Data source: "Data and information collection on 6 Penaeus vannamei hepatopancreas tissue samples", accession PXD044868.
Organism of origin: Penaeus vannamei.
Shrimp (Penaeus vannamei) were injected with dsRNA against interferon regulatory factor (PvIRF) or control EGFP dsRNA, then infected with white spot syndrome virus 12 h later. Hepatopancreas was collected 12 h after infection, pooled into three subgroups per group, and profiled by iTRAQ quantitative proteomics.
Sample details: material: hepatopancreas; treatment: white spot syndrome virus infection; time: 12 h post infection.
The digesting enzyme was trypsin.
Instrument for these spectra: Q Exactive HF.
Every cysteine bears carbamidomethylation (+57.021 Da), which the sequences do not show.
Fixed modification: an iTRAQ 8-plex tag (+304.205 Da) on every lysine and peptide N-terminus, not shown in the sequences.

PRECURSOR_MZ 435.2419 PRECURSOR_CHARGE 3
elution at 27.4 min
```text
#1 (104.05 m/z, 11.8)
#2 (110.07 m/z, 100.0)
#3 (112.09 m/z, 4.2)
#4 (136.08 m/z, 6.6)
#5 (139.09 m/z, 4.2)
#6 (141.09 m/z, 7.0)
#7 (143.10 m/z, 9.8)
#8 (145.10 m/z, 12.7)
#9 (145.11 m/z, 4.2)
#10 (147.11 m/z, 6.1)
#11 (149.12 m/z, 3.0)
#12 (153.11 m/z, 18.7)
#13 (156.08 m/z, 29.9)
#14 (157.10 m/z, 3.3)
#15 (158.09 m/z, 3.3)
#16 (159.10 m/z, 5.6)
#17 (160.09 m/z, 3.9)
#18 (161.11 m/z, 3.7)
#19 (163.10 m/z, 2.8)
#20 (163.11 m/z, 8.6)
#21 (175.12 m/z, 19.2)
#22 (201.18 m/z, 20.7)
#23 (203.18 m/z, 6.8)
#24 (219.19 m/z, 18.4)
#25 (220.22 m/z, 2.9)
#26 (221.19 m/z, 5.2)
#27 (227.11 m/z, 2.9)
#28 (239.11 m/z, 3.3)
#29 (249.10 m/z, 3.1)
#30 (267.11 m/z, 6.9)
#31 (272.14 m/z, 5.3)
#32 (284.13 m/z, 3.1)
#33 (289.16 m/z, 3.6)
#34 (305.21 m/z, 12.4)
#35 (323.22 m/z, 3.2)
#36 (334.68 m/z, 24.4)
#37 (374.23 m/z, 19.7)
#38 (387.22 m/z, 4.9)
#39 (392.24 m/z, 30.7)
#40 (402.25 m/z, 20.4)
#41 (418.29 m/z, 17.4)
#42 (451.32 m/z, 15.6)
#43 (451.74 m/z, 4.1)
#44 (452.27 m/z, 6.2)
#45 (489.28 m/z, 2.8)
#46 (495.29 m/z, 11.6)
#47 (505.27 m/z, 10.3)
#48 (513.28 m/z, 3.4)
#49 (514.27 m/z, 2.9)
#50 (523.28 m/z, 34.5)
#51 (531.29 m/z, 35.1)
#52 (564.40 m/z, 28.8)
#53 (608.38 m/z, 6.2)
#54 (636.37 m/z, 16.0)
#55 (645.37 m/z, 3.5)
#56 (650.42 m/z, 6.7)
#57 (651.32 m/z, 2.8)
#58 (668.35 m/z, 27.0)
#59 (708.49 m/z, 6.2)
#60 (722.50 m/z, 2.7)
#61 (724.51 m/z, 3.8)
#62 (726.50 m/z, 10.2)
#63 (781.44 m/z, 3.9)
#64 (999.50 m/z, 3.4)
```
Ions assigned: 175.12 (y_1), 289.16 (y_2), 402.25 (y_3), 531.29 (y_4), 668.35 (y_5), 334.68 (y_5^2+), 781.44 (y_6), 392.24 (b_1), 523.28 (b_2), 636.37 (b_3), 387.22 (b_4^2+), 451.74 (b_5^2+), 158.09 (y_1-NH3), 272.14 (y_2-NH3), 513.28 (y_4-H2O), 651.32 (y_5-NH3), 505.27 (b_2-H2O), 495.29 (a_2), 608.38 (a_3), 239.11 (internal HE-CO), 249.10 (internal HE-H2O), 267.11 (internal HE), 104.05 (imm(M)), 110.07 (imm(H)), 112.09 (imm(R-NH3))
Best hit: SMIHELNR (0.99)
Modifications: only the fixed ones | Calculated monoisotopic mass: 1302.7021 Da | Precursor error: +1.3 ppm | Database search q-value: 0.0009 | Measured neutral mass: 1302.704 Da | Stretches of unproven order: none